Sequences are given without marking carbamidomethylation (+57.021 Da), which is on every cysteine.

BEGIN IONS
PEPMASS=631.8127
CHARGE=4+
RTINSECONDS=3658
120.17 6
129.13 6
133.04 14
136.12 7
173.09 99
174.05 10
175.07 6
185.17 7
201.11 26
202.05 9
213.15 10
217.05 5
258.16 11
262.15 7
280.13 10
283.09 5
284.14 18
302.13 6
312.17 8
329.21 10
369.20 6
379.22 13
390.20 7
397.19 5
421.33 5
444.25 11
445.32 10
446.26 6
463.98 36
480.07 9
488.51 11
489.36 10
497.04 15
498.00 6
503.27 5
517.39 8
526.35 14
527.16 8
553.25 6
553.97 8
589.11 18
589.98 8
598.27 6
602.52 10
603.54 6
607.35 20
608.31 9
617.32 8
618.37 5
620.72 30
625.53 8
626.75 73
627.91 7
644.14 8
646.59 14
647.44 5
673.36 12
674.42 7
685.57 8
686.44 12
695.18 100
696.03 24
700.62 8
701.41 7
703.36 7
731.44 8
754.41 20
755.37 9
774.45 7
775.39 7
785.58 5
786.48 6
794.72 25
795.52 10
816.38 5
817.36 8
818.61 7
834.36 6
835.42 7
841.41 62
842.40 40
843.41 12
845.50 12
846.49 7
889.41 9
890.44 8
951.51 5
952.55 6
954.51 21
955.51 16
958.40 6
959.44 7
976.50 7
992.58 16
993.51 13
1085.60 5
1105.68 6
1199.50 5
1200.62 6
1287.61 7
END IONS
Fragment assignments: 390.20 = y3 +KSR, 602.52 = y5 +LV, 731.44 = y6 +E, 845.50 = y7 +N, 992.58 = y8 +F, 497.04 = y8++, 1105.68 = y9 +L, 589.11 = y10++ +A, 646.59 = y11++ +D, 695.18 = y12++ +P, 463.98 = y12+++, 280.13 = b3 +AAH, 379.22 = b4 +V, 526.35 = b5 +F, 673.36 = b6 +F, 774.45 = b7 +T, 889.41 = b8 +D, 976.50 = b9 +S, 617.32 = b11++ +CP, 958.40 = b9-H2O, 120.17 = F immonium, 674.42 = b6 isotope, 846.49 = y7 isotope
Top candidate: AAHVFFTDSCPDALFNELVKSR
Confidence: firm
Molecular formula: C113H170N30O34S
Calculated mass: 2523.2216 Da
Precursor mass error: +0.0 ppm
Explained intensity: 27%
Organism: Mus musculus
Residues whose order the peaks leave open: A1-H3, L18-V19, K20-R22

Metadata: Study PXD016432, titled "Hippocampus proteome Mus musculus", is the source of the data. Sample: Mus musculus. The digestion used trypsin. MS/MS on Orbitrap Fusion ETD, fragmentation by HCD. Expect fragment mass errors of up to 0.5 m/z.